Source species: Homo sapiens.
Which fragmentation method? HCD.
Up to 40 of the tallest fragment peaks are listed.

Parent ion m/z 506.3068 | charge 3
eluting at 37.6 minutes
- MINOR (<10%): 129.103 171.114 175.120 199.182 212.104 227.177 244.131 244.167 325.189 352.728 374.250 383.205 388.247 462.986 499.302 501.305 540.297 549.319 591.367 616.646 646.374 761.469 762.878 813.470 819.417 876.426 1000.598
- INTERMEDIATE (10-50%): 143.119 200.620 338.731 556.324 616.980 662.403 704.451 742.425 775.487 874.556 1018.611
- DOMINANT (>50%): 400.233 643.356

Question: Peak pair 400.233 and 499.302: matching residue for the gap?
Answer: The observed gap, 99.069, agrees with the residue mass of valine (V), 99.068.

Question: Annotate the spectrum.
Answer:
  175.120 y1
  400.233 y3
  200.620 y3²⁺
  499.302 y4
  556.324 y5
  643.356 y6
  742.425 y7
  813.470 y8
  227.177 b2
  591.367 b5
  704.451 b6
  352.728 b6²⁺
  775.487 b7
  388.247 b7²⁺
  874.556 b8
  1018.611 b10
  383.205 y3-NH3
  1000.598 b10-H2O
  199.182 a2
  143.119 int(AV-CO)
  171.114 int(AV)
  244.131 int(VSG)
  325.189 int(VPQ)

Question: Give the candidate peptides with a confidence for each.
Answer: ILVHQLAVSGVPQR
Probability correct: 0.99

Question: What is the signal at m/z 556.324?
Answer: Peak m/z 556.324 -> y5: the last 5 residues (GVPQR), charge 1+.

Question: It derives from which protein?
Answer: Transketolase-like protein 2 (TKTL2, Q9H0I9), residues 586 to 599.